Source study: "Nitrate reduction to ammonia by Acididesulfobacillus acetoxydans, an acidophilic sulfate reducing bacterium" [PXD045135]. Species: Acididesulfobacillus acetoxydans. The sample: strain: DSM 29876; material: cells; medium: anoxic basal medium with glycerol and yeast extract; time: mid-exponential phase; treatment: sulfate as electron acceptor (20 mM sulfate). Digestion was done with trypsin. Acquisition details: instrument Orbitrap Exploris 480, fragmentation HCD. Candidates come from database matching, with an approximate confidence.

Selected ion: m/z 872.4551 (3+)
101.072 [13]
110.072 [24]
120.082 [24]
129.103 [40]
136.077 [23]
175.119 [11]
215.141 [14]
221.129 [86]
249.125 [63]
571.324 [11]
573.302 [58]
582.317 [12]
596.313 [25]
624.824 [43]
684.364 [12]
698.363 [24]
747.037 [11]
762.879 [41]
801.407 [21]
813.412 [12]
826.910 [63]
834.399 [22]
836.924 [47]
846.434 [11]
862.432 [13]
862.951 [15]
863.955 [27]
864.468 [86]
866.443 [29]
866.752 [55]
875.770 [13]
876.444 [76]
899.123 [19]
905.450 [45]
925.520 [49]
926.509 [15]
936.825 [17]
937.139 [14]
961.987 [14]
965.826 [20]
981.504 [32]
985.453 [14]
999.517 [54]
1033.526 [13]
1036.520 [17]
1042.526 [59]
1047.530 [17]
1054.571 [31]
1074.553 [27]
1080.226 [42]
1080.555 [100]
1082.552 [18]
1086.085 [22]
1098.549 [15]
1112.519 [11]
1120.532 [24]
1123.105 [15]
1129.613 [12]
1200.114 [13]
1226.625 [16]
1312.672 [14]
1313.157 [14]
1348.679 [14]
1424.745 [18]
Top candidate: VGAIREALDEHGFEQVPIMAYAAK
Posterior probability: 0.90
Modified residues: none | Molecular formula: C117H183N31O35S | Mass error: +8.4 ppm | Explained intensity: 40% | Bond coverage: 10 of 23 | Organism: Acididesulfobacillus acetoxydans | Precursor neutral mass: 2614.343 Da
Fragment assignments: 101.072 imm Q; 110.072 imm H; 120.082 imm F; 129.103 a2; 136.077 imm Y; 596.313 b11++; 624.824 b12++; 684.364 y12++; 698.363 b13++; 762.879 b14++; 826.910 b15++; 836.924 y15-H2O++; 864.468 y8; 866.443 parent-H2O+++; 876.444 b16++; 925.520 b9; 981.504 b18++; 1054.571 b10; 1082.552 b20++; 1226.625 b23-NH3++; 1424.745 y13